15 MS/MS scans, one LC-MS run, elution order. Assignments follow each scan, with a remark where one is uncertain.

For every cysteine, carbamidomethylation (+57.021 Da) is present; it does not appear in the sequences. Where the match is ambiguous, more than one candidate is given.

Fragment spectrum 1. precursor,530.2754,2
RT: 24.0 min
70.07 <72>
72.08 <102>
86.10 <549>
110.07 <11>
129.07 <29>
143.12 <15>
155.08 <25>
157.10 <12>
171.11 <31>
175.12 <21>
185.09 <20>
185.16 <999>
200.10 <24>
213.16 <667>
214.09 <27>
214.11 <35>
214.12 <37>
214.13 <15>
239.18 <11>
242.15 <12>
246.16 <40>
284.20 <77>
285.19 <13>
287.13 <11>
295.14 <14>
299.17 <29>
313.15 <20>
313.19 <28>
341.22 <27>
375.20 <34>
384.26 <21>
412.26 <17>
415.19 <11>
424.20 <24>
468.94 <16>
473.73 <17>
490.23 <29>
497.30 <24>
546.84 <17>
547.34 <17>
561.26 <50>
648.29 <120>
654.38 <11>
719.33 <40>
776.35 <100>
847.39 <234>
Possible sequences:
* IVAGASADEAR - almost certain
Matched intensity: 88%
Bond coverage: 10 of 10
Interpreted peaks: 72.08 (Imm-V), 86.10 (Imm-L/I), 129.07 (internal AG), 143.12 (internal VA-CO), 171.11 (internal VA), 175.12 (y1), 185.16 (a2), 200.10 (internal AGA), 213.16 (b2), 246.16 (y2), 284.20 (b3), 287.13 (internal AGAS), 299.17 (internal VAGA), 341.22 (b4), 375.20 (y3), 384.26 (a5), 412.26 (b5), 415.19 (y9-H2O 2+), 424.20 (y9 2+), 473.73 (y10 2+), 490.23 (y4), 561.26 (y5), 648.29 (y6), 719.33 (y7), 776.35 (y8), 847.39 (y9)

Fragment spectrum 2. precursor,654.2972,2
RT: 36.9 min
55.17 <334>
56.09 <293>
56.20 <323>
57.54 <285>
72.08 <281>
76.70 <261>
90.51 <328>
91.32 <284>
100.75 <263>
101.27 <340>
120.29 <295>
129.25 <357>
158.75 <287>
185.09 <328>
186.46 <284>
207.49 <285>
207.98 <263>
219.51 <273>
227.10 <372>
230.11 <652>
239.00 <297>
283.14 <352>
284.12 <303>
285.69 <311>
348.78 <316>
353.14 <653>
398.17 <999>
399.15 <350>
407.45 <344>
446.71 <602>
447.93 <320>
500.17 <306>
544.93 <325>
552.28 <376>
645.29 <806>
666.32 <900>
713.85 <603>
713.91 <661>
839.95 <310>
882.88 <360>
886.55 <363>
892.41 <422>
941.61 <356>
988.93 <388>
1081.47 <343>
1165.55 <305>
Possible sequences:
* QTADPEGGTEFR - highly likely
Matched intensity: 32%
Bond coverage: 4 of 11
Interpreted peaks: 230.11 (b2), 283.14 (b3-H2O), 284.12 (b3-NH3), 398.17 (b4-H2O), 399.15 (b4-NH3), 446.71 (y8 2+), 552.28 (y4), 645.29 (parent-H2O 2+), 666.32 (y6), 892.41 (y8)

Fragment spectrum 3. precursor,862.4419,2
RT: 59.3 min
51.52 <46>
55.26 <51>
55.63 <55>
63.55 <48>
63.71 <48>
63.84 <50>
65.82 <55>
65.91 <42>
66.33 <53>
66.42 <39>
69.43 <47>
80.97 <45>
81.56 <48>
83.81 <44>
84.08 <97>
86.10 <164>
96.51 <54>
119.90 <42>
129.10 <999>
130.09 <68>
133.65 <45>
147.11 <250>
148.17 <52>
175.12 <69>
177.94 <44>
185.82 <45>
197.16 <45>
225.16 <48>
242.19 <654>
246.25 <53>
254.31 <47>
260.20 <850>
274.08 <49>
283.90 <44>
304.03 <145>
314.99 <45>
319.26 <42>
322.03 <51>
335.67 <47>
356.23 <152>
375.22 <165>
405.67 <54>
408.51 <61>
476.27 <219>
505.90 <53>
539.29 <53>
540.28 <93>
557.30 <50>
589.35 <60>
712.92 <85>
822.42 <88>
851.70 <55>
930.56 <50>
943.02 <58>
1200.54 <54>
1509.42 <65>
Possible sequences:
* LKNNSSYEQALTDLK - highly likely
Matched intensity: 64%
Bond coverage: 8 of 14
Interpreted peaks: 84.08 (Imm-K-NH3), 86.10 (Imm-L/I), 129.10 (y1-H2O), 130.09 (y1-NH3), 147.11 (y1), 225.16 (b2-NH3), 242.19 (b2), 260.20 (y2), 356.23 (b3), 375.22 (y3), 476.27 (y4), 539.29 (b5-H2O), 540.28 (b5-NH3), 557.30 (b5), 589.35 (y5)

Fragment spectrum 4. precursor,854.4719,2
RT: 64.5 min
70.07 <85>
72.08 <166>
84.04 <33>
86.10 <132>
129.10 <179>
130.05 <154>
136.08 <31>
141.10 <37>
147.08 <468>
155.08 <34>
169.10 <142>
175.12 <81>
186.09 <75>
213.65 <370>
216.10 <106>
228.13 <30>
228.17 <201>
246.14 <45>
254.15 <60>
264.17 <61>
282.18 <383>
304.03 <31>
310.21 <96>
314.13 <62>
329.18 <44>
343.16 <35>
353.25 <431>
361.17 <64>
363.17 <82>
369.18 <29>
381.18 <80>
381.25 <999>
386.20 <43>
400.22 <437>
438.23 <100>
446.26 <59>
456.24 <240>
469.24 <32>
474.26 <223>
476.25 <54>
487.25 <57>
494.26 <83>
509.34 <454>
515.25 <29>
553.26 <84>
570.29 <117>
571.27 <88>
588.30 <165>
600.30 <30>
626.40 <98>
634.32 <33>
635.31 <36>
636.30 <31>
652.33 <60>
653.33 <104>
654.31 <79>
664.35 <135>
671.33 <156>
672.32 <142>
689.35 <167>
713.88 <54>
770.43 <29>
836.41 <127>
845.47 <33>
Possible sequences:
* APLVKPGEDVVNSLNR - highly likely
Matched intensity: 45%
Bond coverage: 5 of 15
Interpreted peaks: 70.07 (Imm-P), 72.08 (Imm-V), 84.04 (Imm-E-H2O), 86.10 (Imm-L/I), 141.10 (a2), 169.10 (b2), 175.12 (y1), 264.17 (b3-H2O), 282.18 (b3), 310.21 (internal PLV), 353.25 (a4), 381.25 (b4), 400.22 (internal VVNS), 509.34 (b5), 600.30 (y11 2+), 664.35 (y12 2+), 713.88 (y13 2+), 770.43 (y14 2+), 845.47 (parent-H2O 2+)

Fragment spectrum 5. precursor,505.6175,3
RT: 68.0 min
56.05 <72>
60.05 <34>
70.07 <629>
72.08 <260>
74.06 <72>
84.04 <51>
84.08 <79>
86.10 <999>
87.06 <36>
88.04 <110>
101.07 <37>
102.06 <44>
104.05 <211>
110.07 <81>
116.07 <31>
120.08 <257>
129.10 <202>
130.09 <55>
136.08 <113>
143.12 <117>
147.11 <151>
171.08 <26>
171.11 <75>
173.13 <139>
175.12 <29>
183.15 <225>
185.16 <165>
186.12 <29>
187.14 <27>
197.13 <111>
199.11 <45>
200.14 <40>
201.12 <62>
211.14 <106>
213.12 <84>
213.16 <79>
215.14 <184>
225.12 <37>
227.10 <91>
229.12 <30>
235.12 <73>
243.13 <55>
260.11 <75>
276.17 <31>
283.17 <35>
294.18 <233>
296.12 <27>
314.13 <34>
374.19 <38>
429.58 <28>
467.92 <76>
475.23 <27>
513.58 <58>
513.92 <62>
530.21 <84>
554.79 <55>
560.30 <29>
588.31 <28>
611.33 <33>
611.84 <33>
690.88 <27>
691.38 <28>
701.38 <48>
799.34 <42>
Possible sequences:
* LPGKPISHYLDFK - highly likely
Matched intensity: 60%
Bond coverage: 5 of 12
Interpreted peaks: 60.05 (Imm-S), 70.07 (Imm-P), 74.06 (y1 2+), 84.08 (Imm-K-NH3), 86.10 (Imm-L/I), 88.04 (Imm-D), 110.07 (Imm-H), 120.08 (Imm-F), 129.10 (y1-H2O), 130.09 (y1-NH3), 136.08 (Imm-Y), 147.11 (y1), 173.13 (internal IS-CO), 183.15 (a2), 186.12 (internal GK), 201.12 (internal IS), 211.14 (b2), 229.12 (internal LD), 276.17 (y2-H2O), 283.17 (internal PGK), 294.18 (y2), 467.92 (y12 3+), 560.30 (y9 2+), 611.33 (b11 2+), 611.84 (b11 2+ 13C), 701.38 (y12 2+)

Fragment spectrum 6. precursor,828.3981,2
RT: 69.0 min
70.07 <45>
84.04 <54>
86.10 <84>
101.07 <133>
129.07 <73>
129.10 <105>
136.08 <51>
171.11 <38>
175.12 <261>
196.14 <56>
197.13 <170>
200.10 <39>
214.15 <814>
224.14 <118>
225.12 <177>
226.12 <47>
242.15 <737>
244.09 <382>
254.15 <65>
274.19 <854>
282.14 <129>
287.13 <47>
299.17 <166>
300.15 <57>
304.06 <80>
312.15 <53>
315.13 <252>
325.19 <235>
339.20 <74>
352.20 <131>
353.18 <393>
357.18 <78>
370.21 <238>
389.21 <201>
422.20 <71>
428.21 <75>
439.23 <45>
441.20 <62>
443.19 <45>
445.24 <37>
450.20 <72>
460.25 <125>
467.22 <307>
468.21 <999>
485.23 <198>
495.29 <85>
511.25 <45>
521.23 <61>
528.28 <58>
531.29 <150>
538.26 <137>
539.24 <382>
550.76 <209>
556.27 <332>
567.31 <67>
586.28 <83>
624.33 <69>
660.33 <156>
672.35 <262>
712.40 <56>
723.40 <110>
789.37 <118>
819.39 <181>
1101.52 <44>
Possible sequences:
* QLGADAPDVEEAADVR - almost certain
Matched intensity: 80%
Bond coverage: 12 of 15
Interpreted peaks: 70.07 (Imm-P), 84.04 (Imm-E-H2O), 86.10 (Imm-L/I), 101.07 (a1), 129.07 (internal GA), 171.11 (internal LG), 175.12 (y1), 214.15 (a2), 224.14 (b2-H2O), 225.12 (b2-NH3), 242.15 (b2), 244.09 (internal GAD), 274.19 (y2), 282.14 (b3-NH3), 299.17 (b3), 312.15 (internal PDV), 315.13 (internal GADA), 352.20 (b4-H2O), 353.18 (b4-NH3), 357.18 (internal LGAD), 370.21 (b4), 389.21 (y3), 441.20 (internal PDVE), 460.25 (y4), 467.22 (b5-H2O), 468.21 (b5-NH3), 485.23 (b5), 528.28 (a6), 531.29 (y5), 538.26 (b6-H2O), 539.24 (b6-NH3), 550.76 (y10 2+), 556.27 (b6), 586.28 (y11 2+), 660.33 (y6), 789.37 (y7), 819.39 (parent-H2O 2+)

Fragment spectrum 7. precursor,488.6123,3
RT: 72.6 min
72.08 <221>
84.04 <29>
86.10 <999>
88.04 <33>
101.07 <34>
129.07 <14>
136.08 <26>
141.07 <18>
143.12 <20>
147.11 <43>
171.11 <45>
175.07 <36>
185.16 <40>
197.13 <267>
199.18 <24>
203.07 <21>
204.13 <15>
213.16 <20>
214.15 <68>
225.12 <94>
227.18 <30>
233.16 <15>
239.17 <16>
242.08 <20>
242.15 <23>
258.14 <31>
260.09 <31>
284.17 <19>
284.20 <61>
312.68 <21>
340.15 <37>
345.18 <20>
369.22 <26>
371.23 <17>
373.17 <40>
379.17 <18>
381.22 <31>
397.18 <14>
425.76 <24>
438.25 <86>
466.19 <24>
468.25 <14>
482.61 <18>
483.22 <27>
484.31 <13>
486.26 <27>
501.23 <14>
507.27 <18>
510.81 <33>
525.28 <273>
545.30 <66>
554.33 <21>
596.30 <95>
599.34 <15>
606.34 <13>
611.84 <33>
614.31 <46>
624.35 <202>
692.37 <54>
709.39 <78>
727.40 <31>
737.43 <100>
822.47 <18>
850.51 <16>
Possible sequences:
* QLDSGLLLVSGPHK - almost certain
Matched intensity: 84%
Bond coverage: 12 of 13
Interpreted peaks: 72.08 (Imm-V), 84.04 (Imm-Q-NH3), 86.10 (Imm-L/I), 88.04 (Imm-D), 101.07 (a1), 143.12 (internal GL-CO), 147.11 (y1), 171.11 (internal GL), 175.07 (internal DS-CO), 185.16 (internal LV-CO), 199.18 (internal LL-CO), 203.07 (internal DS), 213.16 (internal LV), 214.15 (a2), 225.12 (b2-NH3), 227.18 (internal LL), 242.08 (internal DSG-H2O), 242.15 (b2), 258.14 (internal SGL), 260.09 (internal DSG), 284.17 (y2), 284.20 (internal GLL), 312.68 (y6 2+), 340.15 (b3-NH3), 369.22 (y7 2+), 371.23 (internal SGLL), 373.17 (internal LDSG), 379.17 (internal SGPH), 381.22 (y3), 425.76 (y8 2+), 438.25 (y4), 482.61 (parent-H2O 3+), 483.22 (b5-H2O), 501.23 (b5), 507.27 (y5-H2O), 510.81 (y10 2+), 525.28 (y5), 554.33 (y11 2+), 596.30 (b6-H2O), 606.34 (y6-H2O), 611.84 (y12 2+), 614.31 (b6), 624.35 (y6), 709.39 (b7-H2O), 727.40 (b7), 737.43 (y7), 822.47 (b8-H2O), 850.51 (y8)

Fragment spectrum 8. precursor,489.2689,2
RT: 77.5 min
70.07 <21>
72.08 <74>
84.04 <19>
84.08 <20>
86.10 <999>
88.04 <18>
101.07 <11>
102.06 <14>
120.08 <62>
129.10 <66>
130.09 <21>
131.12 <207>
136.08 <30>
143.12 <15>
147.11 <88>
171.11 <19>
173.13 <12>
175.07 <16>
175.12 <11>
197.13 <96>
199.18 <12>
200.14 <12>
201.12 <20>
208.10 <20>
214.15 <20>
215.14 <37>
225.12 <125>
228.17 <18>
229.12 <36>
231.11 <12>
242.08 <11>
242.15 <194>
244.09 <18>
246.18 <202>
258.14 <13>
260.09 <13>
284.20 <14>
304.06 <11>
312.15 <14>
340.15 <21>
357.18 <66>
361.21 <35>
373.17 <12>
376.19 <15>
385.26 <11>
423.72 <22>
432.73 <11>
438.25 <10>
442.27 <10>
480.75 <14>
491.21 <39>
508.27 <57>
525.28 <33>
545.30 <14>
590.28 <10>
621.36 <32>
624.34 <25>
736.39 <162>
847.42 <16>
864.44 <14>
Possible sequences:
* LQDIFDVK - almost certain
Matched intensity: 77%
Bond coverage: 7 of 7
Interpreted peaks: 72.08 (Imm-V), 84.04 (Imm-Q-NH3), 84.08 (Imm-K-NH3), 86.10 (Imm-L/I), 88.04 (Imm-D), 101.07 (Imm-Q), 120.08 (Imm-F), 129.10 (y1-H2O), 130.09 (y1-NH3), 147.11 (y1), 201.12 (internal DI-CO), 214.15 (a2), 225.12 (b2-NH3), 228.17 (y2-H2O), 229.12 (internal DI), 242.15 (b2), 244.09 (internal QD), 246.18 (y2), 340.15 (b3-NH3), 357.18 (b3), 361.21 (y3), 376.19 (internal DIF), 423.72 (y7-H2O 2+), 432.73 (y7 2+), 480.75 (parent-NH3 2+), 491.21 (internal DIFD), 508.27 (y4), 621.36 (y5), 736.39 (y6), 847.42 (y7-NH3), 864.44 (y7)

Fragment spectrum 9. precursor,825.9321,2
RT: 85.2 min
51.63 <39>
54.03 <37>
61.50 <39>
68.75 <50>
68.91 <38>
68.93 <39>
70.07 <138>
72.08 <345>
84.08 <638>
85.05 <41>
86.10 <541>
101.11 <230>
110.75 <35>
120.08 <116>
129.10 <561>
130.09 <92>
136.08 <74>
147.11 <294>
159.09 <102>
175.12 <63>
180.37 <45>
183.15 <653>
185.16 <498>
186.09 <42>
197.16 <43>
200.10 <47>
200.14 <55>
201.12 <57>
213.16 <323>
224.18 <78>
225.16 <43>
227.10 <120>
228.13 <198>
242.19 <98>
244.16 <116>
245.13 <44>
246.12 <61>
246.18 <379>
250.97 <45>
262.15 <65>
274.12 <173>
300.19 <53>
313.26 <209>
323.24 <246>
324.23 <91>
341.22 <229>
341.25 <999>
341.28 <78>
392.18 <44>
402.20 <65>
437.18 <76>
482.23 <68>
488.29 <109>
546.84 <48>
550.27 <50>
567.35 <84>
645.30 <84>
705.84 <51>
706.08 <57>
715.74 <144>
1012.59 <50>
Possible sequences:
* KIVPEPNSFFMDVK - highly likely
Matched intensity: 64%
Bond coverage: 5 of 13
Interpreted peaks: 70.07 (Imm-P), 72.08 (Imm-V), 84.08 (Imm-K-NH3), 86.10 (Imm-L/I), 101.11 (a1), 120.08 (Imm-F), 129.10 (y1-H2O), 130.09 (y1-NH3), 147.11 (y1), 185.16 (internal IV-CO), 213.16 (internal IV), 224.18 (b2-H2O), 225.16 (b2-NH3), 227.10 (internal PE), 242.19 (b2), 246.18 (y2), 313.26 (a3), 323.24 (b3-H2O), 324.23 (b3-NH3), 341.25 (b3), 567.35 (b5)

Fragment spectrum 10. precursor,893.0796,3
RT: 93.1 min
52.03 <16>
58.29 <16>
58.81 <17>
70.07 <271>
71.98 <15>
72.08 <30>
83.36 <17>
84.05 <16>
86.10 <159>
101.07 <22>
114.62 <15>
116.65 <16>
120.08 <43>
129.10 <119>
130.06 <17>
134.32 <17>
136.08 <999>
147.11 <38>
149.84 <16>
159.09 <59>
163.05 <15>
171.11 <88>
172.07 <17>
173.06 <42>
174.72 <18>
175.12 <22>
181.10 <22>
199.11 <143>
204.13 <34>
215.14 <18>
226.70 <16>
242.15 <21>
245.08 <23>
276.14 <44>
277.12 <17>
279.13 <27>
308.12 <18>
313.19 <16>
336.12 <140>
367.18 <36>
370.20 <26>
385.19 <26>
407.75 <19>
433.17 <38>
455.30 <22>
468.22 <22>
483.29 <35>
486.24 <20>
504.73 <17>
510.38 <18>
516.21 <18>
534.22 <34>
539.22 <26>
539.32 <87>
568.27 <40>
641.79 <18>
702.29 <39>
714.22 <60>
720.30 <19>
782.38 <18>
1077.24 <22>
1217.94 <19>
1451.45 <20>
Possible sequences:
* GDYPTWTLYAQVM(ox)KPEEAENYR - highly likely
Matched intensity: 71%
Bond coverage: 8 of 21
Interpreted peaks: 70.07 (Imm-P), 72.08 (Imm-V), 84.05 (Imm-E-H2O), 86.10 (Imm-L/I), 101.07 (Imm-Q), 136.08 (Imm-Y), 159.09 (Imm-W), 171.11 (internal PT-CO), 173.06 (b2), 175.12 (y1), 181.10 (internal PT-H2O), 199.11 (internal PT), 215.14 (internal TL), 276.14 (internal M(ox)K), 308.12 (a3), 336.12 (b3), 367.18 (internal PTW-H2O), 385.19 (internal PTW), 433.17 (b4), 486.24 (internal PTWT), 516.21 (b5-H2O), 534.22 (b5), 568.27 (y9 2+), 641.79 (y10 2+), 702.29 (b6-H2O), 720.30 (b6)

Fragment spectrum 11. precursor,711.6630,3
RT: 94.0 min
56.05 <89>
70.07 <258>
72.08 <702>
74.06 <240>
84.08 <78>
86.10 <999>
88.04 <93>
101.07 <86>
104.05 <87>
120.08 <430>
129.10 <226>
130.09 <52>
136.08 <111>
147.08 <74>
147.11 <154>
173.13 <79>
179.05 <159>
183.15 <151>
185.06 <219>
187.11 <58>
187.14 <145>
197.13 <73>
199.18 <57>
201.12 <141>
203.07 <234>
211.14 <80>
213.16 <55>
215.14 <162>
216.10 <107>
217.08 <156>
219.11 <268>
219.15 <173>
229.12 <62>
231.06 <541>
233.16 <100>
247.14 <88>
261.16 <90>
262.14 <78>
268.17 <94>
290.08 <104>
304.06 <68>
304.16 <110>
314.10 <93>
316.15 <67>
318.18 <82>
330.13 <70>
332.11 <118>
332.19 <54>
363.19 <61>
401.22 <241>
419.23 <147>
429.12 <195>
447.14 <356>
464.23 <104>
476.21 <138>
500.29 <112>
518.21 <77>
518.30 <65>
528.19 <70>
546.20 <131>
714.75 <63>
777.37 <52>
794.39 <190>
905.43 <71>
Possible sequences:
* DDTDVPISAGHEFWVTTDK - highly likely
Matched intensity: 64%
Bond coverage: 8 of 18
Interpreted peaks: 70.07 (Imm-P), 72.08 (Imm-V), 74.06 (y1 2+), 84.08 (Imm-K-NH3), 86.10 (Imm-L/I), 88.04 (a1), 120.08 (Imm-F), 129.10 (y1-H2O), 130.09 (y1-NH3), 147.11 (y1), 173.13 (internal IS-CO), 183.15 (internal PI-CO), 197.13 (internal VP), 201.12 (internal IS), 203.07 (a2), 211.14 (internal PI), 216.10 (internal SAG), 217.08 (internal DT), 231.06 (b2), 262.14 (y2), 314.10 (b3-H2O), 316.15 (internal TDV), 332.11 (b3), 363.19 (y3), 429.12 (b4-H2O), 447.14 (b4), 464.23 (y4), 518.21 (a5), 528.19 (b5-H2O), 546.20 (b5), 794.39 (y14 2+)

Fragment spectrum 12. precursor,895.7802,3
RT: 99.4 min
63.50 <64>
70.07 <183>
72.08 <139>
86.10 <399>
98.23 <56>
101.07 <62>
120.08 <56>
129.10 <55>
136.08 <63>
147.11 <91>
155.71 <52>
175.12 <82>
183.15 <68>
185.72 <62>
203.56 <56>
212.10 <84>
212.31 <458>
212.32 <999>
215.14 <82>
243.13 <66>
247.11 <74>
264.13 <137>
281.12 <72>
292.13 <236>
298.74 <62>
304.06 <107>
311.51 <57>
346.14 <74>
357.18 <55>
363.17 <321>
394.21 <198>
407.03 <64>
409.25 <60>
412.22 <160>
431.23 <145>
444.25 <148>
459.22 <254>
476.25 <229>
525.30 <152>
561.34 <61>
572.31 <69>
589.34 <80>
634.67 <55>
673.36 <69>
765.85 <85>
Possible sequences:
* QYAILTGPTPLPPQWSTAYHQCR - highly likely
Matched intensity: 41%
Bond coverage: 6 of 22
Interpreted peaks: 70.07 (Imm-P), 86.10 (Imm-L/I), 101.07 (a1), 136.08 (Imm-Y), 175.12 (y1), 264.13 (a2), 292.13 (b2), 346.14 (b3-NH3), 357.18 (internal TGPT), 363.17 (b3), 409.25 (internal PTPL), 459.22 (b4-NH3), 476.25 (b4), 561.34 (a5), 572.31 (b5-NH3), 589.34 (b5), 673.36 (b6-NH3), 765.85 (y12 2+)

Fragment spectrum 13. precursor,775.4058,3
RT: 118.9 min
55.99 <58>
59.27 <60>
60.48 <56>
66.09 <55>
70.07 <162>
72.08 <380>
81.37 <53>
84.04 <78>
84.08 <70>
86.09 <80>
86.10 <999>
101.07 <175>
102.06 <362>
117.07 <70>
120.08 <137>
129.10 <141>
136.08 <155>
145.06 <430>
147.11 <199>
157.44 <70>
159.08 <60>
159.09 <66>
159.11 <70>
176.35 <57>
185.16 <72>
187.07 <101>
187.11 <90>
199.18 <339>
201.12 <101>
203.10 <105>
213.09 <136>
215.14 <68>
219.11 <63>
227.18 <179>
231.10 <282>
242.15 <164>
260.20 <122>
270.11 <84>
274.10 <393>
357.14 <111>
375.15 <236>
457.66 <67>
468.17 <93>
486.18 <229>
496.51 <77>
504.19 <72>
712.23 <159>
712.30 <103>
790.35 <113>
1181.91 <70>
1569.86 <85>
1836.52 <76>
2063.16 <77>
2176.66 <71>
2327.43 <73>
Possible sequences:
* SGETESTYIADLAVALRTGEIK - highly likely
Matched intensity: 61%
Bond coverage: 6 of 21
Interpreted peaks: 72.08 (Imm-V), 84.04 (Imm-E-H2O), 84.08 (Imm-K-NH3), 86.10 (Imm-L/I), 102.06 (Imm-E), 117.07 (a2), 129.10 (y1-H2O), 136.08 (Imm-Y), 145.06 (b2), 147.11 (y1), 159.08 (internal TG), 187.07 (internal GE), 203.10 (internal ET-CO), 213.09 (internal ET-H2O), 231.10 (internal ET), 242.15 (internal AVA), 260.20 (y2), 274.10 (b3), 357.14 (b4-H2O), 375.15 (b4), 486.18 (b5-H2O), 504.19 (b5)

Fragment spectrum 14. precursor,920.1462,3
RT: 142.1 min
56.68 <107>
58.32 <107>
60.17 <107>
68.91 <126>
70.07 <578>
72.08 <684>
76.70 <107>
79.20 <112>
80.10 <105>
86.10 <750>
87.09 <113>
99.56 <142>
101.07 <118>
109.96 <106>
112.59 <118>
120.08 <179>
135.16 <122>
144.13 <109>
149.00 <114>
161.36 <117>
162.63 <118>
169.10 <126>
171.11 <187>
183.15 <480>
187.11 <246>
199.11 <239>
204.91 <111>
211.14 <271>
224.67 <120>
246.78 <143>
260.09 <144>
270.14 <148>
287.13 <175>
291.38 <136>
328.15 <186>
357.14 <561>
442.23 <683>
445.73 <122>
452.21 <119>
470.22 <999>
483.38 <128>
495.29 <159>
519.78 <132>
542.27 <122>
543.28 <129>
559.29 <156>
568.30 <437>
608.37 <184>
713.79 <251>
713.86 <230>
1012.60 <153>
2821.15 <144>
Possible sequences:
* GSDPIPANLVIMGTGVTPATSFLEGSVK - about even
Interpreted peaks: 70.07 (Imm-P), 72.08 (Imm-V), 86.10 (Imm-L/I), 120.08 (Imm-F), 169.10 (internal PA), 171.11 (internal TP-CO), 183.15 (internal PI-CO), 187.11 (y4-NH3 2+), 199.11 (internal TP), 211.14 (internal PI), 260.09 (b3), 270.14 (internal TPA), 357.14 (b4), 442.23 (a5), 452.21 (b5-H2O), 470.22 (b5), 495.29 (internal PANLV), 519.78 (y10 2+), 559.29 (y11-H2O 2+), 568.30 (y11 2+), 608.37 (internal PANLVI)

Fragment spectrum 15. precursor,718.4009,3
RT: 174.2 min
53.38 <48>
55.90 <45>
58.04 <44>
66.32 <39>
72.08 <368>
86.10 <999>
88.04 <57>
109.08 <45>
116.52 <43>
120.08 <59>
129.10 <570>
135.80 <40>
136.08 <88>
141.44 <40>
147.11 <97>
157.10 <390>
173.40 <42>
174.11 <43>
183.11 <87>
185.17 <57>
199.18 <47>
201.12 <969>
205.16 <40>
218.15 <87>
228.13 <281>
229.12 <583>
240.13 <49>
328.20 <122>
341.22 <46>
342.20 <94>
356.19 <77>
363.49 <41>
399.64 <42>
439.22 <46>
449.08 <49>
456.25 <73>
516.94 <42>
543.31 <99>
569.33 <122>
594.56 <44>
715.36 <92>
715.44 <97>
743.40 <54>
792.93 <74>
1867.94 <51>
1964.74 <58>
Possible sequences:
* DILNLVYLSESLHLPEVAK - highly likely
Matched intensity: 72%
Bond coverage: 8 of 18
Interpreted peaks: 72.08 (Imm-V), 86.10 (Imm-L/I), 88.04 (a1), 129.10 (y1-H2O), 136.08 (Imm-Y), 147.11 (y1), 201.12 (a2), 218.15 (y2), 228.13 (internal LN), 229.12 (b2), 341.22 (internal ILN), 342.20 (b3), 439.22 (b4-NH3), 456.25 (b4), 543.31 (y5), 569.33 (b5), 743.40 (y13 2+), 792.93 (y14 2+)

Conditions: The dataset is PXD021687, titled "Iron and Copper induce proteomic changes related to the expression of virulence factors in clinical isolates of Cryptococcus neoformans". The sample comes from Cryptococcus neoformans VNI. Recorded for this sample: strain: clinical isolate 2807 (VNI); material: cytoplasmic protein extract of yeast cells; medium: minimal medium. Proteolysis: trypsin. Measured on Q Exactive HF.